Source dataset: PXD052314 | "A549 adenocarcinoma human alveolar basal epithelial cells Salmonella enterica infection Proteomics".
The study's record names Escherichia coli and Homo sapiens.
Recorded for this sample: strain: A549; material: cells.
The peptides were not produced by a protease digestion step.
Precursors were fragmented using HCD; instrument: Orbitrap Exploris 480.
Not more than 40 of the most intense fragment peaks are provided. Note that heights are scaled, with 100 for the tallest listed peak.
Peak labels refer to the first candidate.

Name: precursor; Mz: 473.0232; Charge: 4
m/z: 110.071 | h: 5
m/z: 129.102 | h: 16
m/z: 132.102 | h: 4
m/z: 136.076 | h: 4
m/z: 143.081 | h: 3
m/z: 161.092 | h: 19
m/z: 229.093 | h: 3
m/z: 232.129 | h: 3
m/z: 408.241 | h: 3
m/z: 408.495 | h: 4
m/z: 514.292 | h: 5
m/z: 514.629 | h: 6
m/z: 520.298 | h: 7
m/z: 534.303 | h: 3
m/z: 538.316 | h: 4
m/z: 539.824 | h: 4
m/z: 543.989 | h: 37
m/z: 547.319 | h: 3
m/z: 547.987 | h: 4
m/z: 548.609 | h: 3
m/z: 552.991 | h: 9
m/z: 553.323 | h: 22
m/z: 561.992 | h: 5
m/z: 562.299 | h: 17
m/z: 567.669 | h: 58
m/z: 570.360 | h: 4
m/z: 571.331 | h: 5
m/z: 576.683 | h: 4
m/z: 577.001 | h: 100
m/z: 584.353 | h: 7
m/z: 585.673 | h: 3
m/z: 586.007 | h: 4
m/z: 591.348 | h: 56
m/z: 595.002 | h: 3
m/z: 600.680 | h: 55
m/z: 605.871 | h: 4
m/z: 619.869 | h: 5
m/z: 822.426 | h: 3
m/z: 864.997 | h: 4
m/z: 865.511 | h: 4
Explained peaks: 136.076 imm(Y), 143.081 y(2)-H2O, 161.092 y(2), 232.129 y(3), 520.298 b(12)+++, 534.303 a(4), 553.323 b(13)+++, 562.299 b(4), 577.001 b(14)+++, 600.680 b(15)+++, 864.997 b(14)++
Possible sequences:
- RIYELRNKERISVAAA [high]
Molecular formula: C82H141N27O24; Calculated mass: 1888.0643 Da; Error: -0.3 ppm; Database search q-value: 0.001